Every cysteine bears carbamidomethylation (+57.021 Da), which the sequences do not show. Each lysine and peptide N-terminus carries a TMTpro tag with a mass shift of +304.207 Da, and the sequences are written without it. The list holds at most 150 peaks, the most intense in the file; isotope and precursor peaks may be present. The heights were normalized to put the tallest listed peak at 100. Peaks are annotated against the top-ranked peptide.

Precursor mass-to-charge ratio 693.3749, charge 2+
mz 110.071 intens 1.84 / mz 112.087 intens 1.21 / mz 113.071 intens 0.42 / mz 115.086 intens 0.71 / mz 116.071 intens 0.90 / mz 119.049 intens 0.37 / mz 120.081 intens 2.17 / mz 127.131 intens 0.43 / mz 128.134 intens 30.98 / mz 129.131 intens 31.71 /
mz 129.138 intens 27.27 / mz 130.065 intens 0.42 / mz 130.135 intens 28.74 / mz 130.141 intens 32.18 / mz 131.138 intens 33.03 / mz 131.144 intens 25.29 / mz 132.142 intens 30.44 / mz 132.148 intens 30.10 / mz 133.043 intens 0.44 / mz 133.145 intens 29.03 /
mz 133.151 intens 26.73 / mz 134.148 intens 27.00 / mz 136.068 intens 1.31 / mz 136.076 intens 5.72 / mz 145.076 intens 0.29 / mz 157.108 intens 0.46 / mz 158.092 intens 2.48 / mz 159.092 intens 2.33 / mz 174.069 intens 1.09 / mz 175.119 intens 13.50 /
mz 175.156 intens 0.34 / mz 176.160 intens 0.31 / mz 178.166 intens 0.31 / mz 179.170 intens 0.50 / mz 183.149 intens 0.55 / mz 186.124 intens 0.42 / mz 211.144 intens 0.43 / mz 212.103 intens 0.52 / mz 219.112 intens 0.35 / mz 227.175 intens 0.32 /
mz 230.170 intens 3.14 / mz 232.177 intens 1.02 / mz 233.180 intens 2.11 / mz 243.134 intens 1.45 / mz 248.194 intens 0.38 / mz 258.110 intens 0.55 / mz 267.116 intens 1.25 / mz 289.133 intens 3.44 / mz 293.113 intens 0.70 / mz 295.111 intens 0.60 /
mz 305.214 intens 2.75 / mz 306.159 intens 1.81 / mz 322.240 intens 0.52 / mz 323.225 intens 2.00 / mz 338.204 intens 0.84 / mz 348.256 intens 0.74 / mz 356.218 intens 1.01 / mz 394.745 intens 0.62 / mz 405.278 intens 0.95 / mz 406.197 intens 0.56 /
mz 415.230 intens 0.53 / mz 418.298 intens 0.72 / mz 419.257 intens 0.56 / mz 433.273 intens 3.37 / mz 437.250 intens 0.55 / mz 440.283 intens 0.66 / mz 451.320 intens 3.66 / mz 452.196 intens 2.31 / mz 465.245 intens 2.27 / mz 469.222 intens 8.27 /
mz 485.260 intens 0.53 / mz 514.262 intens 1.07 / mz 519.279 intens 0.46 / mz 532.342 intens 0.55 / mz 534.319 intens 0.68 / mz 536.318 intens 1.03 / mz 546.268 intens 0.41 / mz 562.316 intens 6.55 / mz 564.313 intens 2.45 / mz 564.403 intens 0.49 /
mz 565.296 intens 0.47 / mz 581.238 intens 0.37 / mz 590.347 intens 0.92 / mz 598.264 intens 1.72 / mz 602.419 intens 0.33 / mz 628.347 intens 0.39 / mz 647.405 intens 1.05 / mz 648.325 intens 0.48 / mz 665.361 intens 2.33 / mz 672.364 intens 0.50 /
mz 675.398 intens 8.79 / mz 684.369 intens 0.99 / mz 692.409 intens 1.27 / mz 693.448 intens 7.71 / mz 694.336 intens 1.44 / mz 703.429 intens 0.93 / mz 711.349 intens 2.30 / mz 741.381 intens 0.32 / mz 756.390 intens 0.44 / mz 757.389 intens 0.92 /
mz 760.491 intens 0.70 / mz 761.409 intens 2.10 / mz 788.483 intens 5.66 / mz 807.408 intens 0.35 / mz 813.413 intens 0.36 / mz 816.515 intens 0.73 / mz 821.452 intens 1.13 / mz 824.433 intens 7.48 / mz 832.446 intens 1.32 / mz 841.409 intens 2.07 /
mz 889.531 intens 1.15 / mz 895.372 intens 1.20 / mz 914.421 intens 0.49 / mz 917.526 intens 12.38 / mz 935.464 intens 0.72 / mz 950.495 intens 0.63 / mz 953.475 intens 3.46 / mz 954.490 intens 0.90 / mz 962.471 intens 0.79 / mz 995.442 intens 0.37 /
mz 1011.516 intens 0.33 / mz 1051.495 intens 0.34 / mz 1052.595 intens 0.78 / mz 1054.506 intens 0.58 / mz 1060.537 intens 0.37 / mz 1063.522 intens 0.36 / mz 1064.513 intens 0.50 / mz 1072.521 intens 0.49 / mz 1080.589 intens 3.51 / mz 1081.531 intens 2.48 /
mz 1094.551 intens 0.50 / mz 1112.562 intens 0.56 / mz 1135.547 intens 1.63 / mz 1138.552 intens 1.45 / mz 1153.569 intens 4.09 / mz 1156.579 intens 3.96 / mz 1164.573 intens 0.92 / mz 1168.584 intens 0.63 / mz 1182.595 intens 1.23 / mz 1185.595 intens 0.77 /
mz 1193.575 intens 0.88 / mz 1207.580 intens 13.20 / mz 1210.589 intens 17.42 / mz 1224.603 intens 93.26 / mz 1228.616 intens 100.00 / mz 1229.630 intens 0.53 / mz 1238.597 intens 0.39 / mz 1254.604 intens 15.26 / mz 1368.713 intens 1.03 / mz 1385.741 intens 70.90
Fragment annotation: 175.119 is y1 | 306.159 is y2 | 469.222 is y3 | 598.264 is y4 | 711.349 is y5 | 824.433 is y6 | 953.475 is y7 | 433.273 is b1 | 562.316 is b2 | 675.398 is b3 | 788.483 is b4 | 917.526 is b5 | 1080.589 is b6 | 157.108 is y1-H2O | 158.092 is y1-NH3 | 289.133 is y2-NH3 | 452.196 is y3-NH3 | 581.238 is y4-NH3 | 807.408 is y6-NH3 | 935.464 is y7-H2O | 405.278 is a1 | 534.319 is a2 | 647.405 is a3 | 760.491 is a4 | 889.531 is a5 | 1052.595 is a6 | 684.369 is parent-H2O++ | 1385.741 is parent | 338.204 is internal ELL-H2O | 356.218 is internal ELL | 406.197 is internal LEY | 485.260 is internal ELLE | 519.279 is internal LLEY | 112.087 is imm R-NH3 | 136.076 is imm Y | 305.214 is cleaved tag | 127.131 is tag reporter | 128.134 is tag reporter | 129.131 is tag reporter | 129.138 is tag reporter | 130.135 is tag reporter | 130.141 is tag reporter | 131.138 is tag reporter | 131.144 is tag reporter | 132.142 is tag reporter | 132.148 is tag reporter | 133.145 is tag reporter | 133.151 is tag reporter | 134.148 is tag reporter
Matches:
* QELLEYMR	99%
Modified residues: only the fixed ones
Calculated mass: 1384.7345 Da
Precursor mass error: +0.5 ppm
Neutral mass: 1384.735 Da
Stretches of unproven order: none

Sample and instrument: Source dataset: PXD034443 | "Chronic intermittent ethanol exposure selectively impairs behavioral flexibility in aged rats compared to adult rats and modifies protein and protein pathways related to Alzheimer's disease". Sample species: Rattus norvegicus. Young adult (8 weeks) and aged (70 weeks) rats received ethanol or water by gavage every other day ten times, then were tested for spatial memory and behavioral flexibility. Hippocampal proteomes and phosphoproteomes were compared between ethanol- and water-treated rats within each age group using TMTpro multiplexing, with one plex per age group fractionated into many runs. Experimental condition: material: hippocampus; time: aged (70 weeks old at start); tmt mix: ethanol gavage and water gavage rats; fraction: 2. Protease for the digest: trypsin. Analysis was carried out on Q Exactive HF.